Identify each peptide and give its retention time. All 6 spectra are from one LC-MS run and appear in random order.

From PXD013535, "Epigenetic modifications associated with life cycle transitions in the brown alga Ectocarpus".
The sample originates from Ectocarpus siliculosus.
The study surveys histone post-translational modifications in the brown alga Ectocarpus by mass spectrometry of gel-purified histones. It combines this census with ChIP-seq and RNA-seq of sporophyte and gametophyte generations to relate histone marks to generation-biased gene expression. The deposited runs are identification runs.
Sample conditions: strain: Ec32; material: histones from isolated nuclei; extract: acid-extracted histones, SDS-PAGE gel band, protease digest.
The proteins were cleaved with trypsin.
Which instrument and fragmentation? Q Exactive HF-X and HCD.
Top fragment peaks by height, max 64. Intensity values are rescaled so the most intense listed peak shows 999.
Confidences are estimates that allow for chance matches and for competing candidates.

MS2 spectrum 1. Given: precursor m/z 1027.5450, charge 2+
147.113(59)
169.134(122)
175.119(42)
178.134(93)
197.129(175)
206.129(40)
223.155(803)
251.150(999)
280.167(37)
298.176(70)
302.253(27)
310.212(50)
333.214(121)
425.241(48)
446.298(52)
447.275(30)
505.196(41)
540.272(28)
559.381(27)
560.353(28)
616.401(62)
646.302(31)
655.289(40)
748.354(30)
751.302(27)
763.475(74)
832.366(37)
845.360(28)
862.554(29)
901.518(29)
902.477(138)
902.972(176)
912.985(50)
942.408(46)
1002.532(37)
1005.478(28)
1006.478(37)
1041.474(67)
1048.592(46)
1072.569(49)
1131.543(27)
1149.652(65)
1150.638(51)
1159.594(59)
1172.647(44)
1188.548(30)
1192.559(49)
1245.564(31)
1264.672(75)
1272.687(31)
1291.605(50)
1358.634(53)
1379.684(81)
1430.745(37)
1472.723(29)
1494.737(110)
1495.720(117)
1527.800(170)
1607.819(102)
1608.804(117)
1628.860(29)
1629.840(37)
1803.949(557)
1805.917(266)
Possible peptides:
- HLPVIDDDTGEVFGLISVK (almost certain)
Peaks accounted for: y1+ = 147.113 | internal PV-CO = 169.134 | internal PV = 197.129 | a2+ = 223.155 | b2+ = 251.150 | internal LPV = 310.212 | y3+ = 333.214 | internal PVID = 425.241 | y4+ = 446.298 | b4+ = 447.275 | y5+ = 559.381 | b5+ = 560.353 | y6+ = 616.401 | b12++ = 646.302 | b14++ = 748.354 | y7+ = 763.475 | y8+ = 862.554 | y17++ = 902.477 | y17++ M+1 = 902.972 | b9+ = 1006.478 | y10+ = 1048.592 | y11+ = 1149.652 | b11+ = 1192.559 | y12+ = 1264.672 | b12+ = 1291.605 | y13+ = 1379.684 | y14+ = 1494.737 | b14+ = 1495.720 | y15+ = 1607.819 | b15+ = 1608.804 | y17+ = 1803.949
RT (min): 85.1

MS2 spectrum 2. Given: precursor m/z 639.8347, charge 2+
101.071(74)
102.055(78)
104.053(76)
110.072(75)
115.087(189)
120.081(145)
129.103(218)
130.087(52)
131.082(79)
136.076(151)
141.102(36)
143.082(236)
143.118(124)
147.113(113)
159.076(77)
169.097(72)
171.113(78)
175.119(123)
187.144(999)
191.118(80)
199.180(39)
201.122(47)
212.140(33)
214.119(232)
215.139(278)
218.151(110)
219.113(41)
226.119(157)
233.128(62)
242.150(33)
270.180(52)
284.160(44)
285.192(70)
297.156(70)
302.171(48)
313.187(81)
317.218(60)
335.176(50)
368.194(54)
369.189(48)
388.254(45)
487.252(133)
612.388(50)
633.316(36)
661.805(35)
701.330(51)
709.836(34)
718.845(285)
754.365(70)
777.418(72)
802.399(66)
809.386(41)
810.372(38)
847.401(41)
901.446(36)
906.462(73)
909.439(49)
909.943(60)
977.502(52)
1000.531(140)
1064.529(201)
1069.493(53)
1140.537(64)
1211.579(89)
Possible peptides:
- TLSAEEM[Oxidation]LAVAK (almost certain)
Peaks accounted for: imm(E) = 102.055 | imm(M) = 104.053 | y1-H2O+ = 129.103 | y1-NH3+ = 130.087 | y1+ = 147.113 | a2+ = 187.144 | y2-NH3+ = 201.122 | b2+ = 215.139 | y2+ = 218.151 | internal AVA = 242.150 | b3-H2O+ = 284.160 | b3+ = 302.171 | y3+ = 317.218 | y4+ = 388.254 | y7+ = 777.418 | y8+ = 906.462 | y9+ = 977.502 | y10-CH4SO+ = 1000.531 | y10+ = 1064.529
Probable co-eluting peptide: AAAVVAPQAATNDEFKGMK, 3+, precursor 640.33. Ions: b2+ = 143.082 | b3+ = 214.119 | b4+ = 313.187 | y3+ = 335.176 | y9+ = 1069.493 | y10+ = 1140.537 | y11+ = 1211.579
RT (min): 45.9

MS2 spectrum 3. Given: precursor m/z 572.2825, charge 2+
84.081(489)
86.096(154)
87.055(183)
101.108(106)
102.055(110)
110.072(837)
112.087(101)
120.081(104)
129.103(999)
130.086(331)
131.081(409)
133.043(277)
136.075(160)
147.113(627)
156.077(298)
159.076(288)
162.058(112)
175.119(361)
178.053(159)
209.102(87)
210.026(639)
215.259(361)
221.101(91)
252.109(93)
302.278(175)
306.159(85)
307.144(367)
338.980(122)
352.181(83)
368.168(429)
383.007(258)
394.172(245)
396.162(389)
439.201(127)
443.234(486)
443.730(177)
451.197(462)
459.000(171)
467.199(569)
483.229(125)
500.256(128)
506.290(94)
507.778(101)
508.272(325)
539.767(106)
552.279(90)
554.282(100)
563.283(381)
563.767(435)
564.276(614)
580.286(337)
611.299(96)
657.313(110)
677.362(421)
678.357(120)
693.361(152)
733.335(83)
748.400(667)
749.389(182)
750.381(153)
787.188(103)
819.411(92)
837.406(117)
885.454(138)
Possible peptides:
- SGNHALLGSC[Carbamidomethyl]K (almost certain)
Peaks accounted for: imm(K-NH3) = 84.081 | imm(L/I) = 86.096 | imm(N) = 87.055 | imm(K) = 101.108 | imm(H) = 110.072 | y1-H2O+ = 129.103 | y1-NH3+ = 130.086 | imm(C(cam)) = 133.043 | y1+ = 147.113 | internal HA = 209.102 | internal NH = 252.109 | y2+ = 307.144 | a4+ = 368.168 | y3+ = 394.172 | b4+ = 396.162 | a5+ = 439.201 | y8++ = 443.234 | y4+ = 451.197 | b5+ = 467.199 | y9++ = 500.256 | precursor-H2O++ = 563.283 | precursor-NH3++ = 563.767 | y5+ = 564.276 | b6+ = 580.286 | y6+ = 677.362 | b7+ = 693.361 | y7+ = 748.400 | b8+ = 750.381 | b9-H2O+ = 819.411 | b9+ = 837.406 | y8+ = 885.454
RT (min): 22.1

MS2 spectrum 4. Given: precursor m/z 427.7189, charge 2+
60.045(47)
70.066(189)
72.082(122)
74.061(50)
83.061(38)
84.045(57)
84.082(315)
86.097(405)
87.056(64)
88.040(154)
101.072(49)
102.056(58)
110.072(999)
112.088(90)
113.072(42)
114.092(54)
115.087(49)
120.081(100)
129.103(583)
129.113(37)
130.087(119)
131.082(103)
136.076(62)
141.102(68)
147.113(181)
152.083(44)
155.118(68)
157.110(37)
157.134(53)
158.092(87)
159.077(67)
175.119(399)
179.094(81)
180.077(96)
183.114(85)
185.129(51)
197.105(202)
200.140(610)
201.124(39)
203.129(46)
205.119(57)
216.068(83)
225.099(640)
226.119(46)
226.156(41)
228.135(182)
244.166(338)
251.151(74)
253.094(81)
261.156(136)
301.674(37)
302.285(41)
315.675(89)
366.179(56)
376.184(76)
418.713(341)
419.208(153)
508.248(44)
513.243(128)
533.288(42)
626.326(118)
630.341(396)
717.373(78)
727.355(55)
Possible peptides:
- HSPMVQR (almost certain)
Peaks accounted for: imm(S) = 60.045 | imm(P) = 70.066 | imm(V) = 72.082 | imm(Q-NH3) = 84.045 | imm(Q) = 101.072 | imm(H) = 110.072 | imm(R-NH3) = 112.088 | imm(R) = 129.113 | y1-H2O+ = 157.110 | y1-NH3+ = 158.092 | y1+ = 175.119 | a2+ = 197.105 | internal VQ-CO = 200.140 | b2+ = 225.099 | internal VQ = 228.135 | y5++ = 315.675 | precursor-H2O++ = 418.713 | precursor-NH3++ = 419.208 | y4+ = 533.288 | y5+ = 630.341 | y6+ = 717.373
RT (min): 18.5

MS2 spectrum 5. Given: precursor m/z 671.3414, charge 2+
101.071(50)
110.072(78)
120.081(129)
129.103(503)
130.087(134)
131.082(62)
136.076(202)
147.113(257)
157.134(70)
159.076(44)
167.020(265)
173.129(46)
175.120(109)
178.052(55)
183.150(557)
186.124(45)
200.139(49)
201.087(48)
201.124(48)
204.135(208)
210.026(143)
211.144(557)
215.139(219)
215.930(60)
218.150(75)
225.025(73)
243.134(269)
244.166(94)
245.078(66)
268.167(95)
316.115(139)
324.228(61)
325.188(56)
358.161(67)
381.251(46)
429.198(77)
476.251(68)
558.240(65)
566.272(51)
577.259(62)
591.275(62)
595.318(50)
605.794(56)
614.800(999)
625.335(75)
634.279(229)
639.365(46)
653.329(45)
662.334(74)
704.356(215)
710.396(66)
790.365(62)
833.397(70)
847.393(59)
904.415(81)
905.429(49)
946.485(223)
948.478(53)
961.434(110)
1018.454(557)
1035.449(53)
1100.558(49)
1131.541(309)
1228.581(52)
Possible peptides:
- IPLGGGGGVGGGSGDGK (almost certain)
Peaks accounted for: y1-H2O+ = 129.103 | y1-NH3+ = 130.087 | y1+ = 147.113 | a2+ = 183.150 | y2-H2O+ = 186.124 | y2+ = 204.135 | b2+ = 211.144 | internal PLG = 268.167 | b3+ = 324.228 | internal PLGG = 325.188 | b4+ = 381.251 | y15++ = 566.272 | y7+ = 577.259 | y16-H2O++ = 605.794 | y16++ = 614.800 | y8+ = 634.279 | precursor-H2O++ = 662.334 | y10+ = 790.365 | y11+ = 847.393 | y12+ = 904.415 | y13+ = 961.434 | y14+ = 1018.454 | y15+ = 1131.541
RT (min): 36.3

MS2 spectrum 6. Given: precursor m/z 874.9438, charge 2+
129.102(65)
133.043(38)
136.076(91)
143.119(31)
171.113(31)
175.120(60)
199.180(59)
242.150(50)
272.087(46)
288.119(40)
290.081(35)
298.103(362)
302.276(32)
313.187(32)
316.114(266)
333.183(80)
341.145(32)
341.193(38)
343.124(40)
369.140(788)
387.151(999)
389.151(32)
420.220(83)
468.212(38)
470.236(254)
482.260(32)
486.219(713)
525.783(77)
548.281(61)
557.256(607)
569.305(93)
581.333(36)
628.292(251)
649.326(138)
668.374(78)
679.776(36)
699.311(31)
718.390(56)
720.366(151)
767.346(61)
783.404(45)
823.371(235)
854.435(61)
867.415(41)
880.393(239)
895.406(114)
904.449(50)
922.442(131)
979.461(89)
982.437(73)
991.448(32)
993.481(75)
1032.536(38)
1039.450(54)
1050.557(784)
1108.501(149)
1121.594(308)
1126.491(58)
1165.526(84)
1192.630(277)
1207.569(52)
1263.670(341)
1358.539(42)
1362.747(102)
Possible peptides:
- [Acetyl]-GDTAVAAAPVADVVHGEK (almost certain)
Peaks accounted for: y1-H2O+ = 129.102 | internal AV-CO = 143.119 | internal AV = 171.113 | internal AVA = 242.150 | a3+ = 288.119 | b3-H2O+ = 298.103 | internal AVAA = 313.187 | b3+ = 316.114 | b4-H2O+ = 369.140 | b4+ = 387.151 | b5-H2O+ = 468.212 | y4+ = 470.236 | internal PVADV = 482.260 | b5+ = 486.219 | y10++ = 525.783 | b6+ = 557.256 | y5+ = 569.305 | internal PVADVV = 581.333 | b7+ = 628.292 | y6+ = 668.374 | y7+ = 783.404 | y8+ = 854.435 | y10+ = 1050.557 | y11+ = 1121.594 | y12+ = 1192.630 | y13+ = 1263.670 | y14+ = 1362.747
RT (min): 61.0